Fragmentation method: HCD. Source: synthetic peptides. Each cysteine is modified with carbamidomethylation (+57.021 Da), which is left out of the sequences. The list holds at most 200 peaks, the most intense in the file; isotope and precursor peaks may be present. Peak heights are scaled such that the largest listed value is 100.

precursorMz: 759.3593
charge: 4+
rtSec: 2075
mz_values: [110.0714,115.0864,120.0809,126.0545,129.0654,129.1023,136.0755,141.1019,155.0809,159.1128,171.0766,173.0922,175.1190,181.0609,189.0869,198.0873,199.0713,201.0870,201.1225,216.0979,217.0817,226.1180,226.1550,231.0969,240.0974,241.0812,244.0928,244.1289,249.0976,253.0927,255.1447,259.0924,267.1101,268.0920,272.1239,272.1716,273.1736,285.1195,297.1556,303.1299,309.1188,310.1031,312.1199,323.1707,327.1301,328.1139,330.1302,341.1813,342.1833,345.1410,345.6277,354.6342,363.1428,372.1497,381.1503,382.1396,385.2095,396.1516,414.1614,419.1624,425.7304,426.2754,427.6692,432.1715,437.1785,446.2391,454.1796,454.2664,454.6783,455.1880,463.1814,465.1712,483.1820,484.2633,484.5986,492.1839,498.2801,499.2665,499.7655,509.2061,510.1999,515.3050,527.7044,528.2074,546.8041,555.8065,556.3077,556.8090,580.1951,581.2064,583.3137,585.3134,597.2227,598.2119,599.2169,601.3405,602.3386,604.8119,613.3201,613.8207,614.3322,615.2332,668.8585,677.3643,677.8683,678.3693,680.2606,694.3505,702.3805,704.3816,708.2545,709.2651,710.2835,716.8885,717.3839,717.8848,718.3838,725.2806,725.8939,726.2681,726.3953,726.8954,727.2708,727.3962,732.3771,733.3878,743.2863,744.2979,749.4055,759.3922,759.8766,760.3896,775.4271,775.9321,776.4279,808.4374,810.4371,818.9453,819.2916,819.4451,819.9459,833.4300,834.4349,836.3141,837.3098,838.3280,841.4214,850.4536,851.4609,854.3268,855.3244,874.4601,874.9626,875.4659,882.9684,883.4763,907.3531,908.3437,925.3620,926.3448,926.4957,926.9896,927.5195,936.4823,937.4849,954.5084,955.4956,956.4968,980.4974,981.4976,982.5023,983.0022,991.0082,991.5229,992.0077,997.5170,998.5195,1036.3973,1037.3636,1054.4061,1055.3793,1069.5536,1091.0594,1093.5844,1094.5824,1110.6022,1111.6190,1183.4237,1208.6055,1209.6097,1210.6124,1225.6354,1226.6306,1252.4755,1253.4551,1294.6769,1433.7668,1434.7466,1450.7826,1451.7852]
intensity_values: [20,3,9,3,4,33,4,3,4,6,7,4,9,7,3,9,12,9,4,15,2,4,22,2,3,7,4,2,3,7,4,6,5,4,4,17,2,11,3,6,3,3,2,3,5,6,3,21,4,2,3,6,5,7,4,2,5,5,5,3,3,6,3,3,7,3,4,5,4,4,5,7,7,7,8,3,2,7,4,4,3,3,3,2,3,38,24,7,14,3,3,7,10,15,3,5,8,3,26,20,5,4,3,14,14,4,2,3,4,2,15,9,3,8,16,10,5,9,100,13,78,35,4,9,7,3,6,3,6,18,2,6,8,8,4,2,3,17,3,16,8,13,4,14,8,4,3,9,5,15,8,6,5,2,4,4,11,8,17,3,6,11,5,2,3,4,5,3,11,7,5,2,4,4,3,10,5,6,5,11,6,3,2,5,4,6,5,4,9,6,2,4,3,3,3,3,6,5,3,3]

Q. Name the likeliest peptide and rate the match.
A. ESEHDQQAEESQSVPKDIFTFSSRPR [almost certain]

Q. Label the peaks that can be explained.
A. y12^2 = 725.89, y12^2 13C = 726.40, y9^2 = 555.81, y12^2 13C2 = 726.90, y10^2 = 613.32, y9^2 13C = 556.31, int. PK = 226.16, int. PKD = 341.18, y10^2 13C = 613.82, imm(H) = 110.07, y2 = 272.17, y14^2 = 818.95, b8 = 925.36, y14^2 13C = 819.45, y12-NH3^2 = 717.38, b7 = 854.33, int. SQ = 216.10, b6-H2O = 708.25, b5 = 598.21, b5-H2O = 580.20, y11^2 = 677.36, b7-H2O = 836.31, y11^2 13C = 677.87, b6 = 726.27, y7-NH3 = 833.43, b2-H2O = 199.07, int. SQS-H2O = 285.12, y8-NH3 = 980.50, y16^2 13C = 926.99, b9 = 1054.41, b8-H2O = 907.35, y8 = 997.52, y12-NH3^2 13C = 717.88, y7 = 850.45, int. SQ-H2O = 198.09, int. AE = 201.09, imm(F) = 120.08, y10-NH3 = 1208.61, y1 = 175.12, y12^2 13C3 = 727.40, y12^3 13C = 484.60, b8-NH3 = 908.34, y14^2 13C2 = 819.95, b7-H2O 13C = 837.31, y13^2 13C = 775.93, y13^2 = 775.43, y5 = 602.34, b7 13C = 855.32, y12-H2O^2 = 716.89, int. HD = 253.09, int. EE-H2O = 241.08, b4 = 483.18, b4-H2O = 465.17, y8^2 = 499.27, y5-NH3 = 585.31, y12^3 = 484.26, y8-NH3 13C = 981.50, int. DQQ = 372.15, y9^2 13C2 = 556.81, y6-NH3 = 732.38, y6 = 749.41, b9-H2O = 1036.40, int. EE = 259.09, b13^2 = 743.29, y9 = 1110.60, y12-NH3 = 1433.77, b6-H2O^2 = 354.63, y10-NH3 13C = 1209.61, y15-NH3^2 = 874.46, y16^2 = 926.50, int. SQS = 303.13, b3-H2O = 328.11, y15-NH3^2 13C = 874.96, y8 13C = 998.52, y9-NH3 = 1093.58, int. PKDI = 454.27, y8-NH3 13C2 = 982.50, b8^2 = 463.18, y7 13C = 851.46, y12-NH3^2 13C2 = 718.38, int. EH = 267.11, int. ESQ-H2O = 327.13, int. AE-CO = 173.09, y7-NH3 13C = 834.43, y10 = 1225.64, y8^2 13C = 499.77, a4 = 455.19, b6 13C = 727.27, int. HDQ = 381.15, y15^2 = 882.97, int. PKD 13C = 342.18, y15^2 13C = 883.48, y9-NH3 13C = 1094.58, int. HDQQ = 509.21, int. DQ = 244.09, int. PKDIFT = 702.38, y17^2 = 991.01, b8-NH3^2 = 454.68, b8-H2O^2 = 454.18, y11^2 13C2 = 678.37, y13^2 13C2 = 776.43, y2-NH3 = 255.14, y11-NH3^2 = 668.86, b11-H2O = 1252.48, b7^2 = 427.67, y12 13C = 1451.79, y10 13C = 1226.63, y10-NH3^2 = 604.81, y12 = 1450.78, a2 = 189.09, b9^2 = 527.70, b5 13C = 599.22, y4 = 515.31, y14-NH3^2 = 810.44, int. ESQS = 432.17, int. AEE = 330.13, b11-NH3 = 1253.46, y9-H2O^2 = 546.80, int. EH-H2O = 249.10, y7^2 = 425.73, int. EE-CO = 231.10, y10-NH3 13C2 = 1210.61, y4-NH3 = 498.28, y19^2 = 1091.06, int. AEE-H2O = 312.12, int. ESQ = 345.14, b2 = 217.08, int. KD = 244.13, b9^2 13C = 528.21, y15-NH3^2 13C2 = 875.47, y2 13C = 273.17

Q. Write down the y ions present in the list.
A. y1, y2, y4, y5, y6, y7, y8, y9, y10, y11, y12, y13, y14, y15, y16, y17 and y19.

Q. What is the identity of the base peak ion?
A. The peak at m/z 725.8939 belongs to y12^2, i.e. the last 12 residues (PKDIFTFSSRPR), charge 2+.

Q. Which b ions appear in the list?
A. b2, b4, b5, b6, b7, b8, b9 and b13.

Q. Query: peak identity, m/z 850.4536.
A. The peak at m/z 850.4536 is y7: the last 7 residues (TFSSRPR), charge 1+.